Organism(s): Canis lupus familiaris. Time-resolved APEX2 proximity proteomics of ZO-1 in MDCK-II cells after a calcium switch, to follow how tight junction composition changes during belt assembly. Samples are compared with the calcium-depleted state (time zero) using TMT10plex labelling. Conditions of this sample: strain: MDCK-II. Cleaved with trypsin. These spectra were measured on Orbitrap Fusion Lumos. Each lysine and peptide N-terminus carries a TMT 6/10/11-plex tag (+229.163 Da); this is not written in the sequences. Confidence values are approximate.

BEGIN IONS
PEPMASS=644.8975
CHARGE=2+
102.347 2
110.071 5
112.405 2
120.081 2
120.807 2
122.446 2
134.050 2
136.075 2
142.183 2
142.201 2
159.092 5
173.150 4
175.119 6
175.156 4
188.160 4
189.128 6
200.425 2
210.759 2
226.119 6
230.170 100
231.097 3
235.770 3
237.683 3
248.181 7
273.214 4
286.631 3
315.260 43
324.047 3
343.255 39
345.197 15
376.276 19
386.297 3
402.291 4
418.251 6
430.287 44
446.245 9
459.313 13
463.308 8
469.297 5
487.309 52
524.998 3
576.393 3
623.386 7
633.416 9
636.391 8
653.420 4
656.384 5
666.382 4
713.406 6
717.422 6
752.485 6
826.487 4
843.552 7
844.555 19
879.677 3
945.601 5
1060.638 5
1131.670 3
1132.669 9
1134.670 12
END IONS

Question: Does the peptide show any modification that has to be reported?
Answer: Modifications to report: none.

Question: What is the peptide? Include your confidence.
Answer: DTPLGISK
Assignment confidence: 99%
Close rivals: n/a

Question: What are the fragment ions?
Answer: 230.170 = cleaved tag | 345.197 = b1 | 376.276 = y1 | 418.251 = a2 | 446.245 = b2 | 463.308 = y2 | 576.393 = y3 | 633.416 = y4 | 636.391 = precursor-NH3 2+ | 656.384 = b4 | 713.406 = b5 | 826.487 = b6 | 843.552 = y6

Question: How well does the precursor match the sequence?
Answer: Calc. m/z 644.8975, error 0.0 ppm.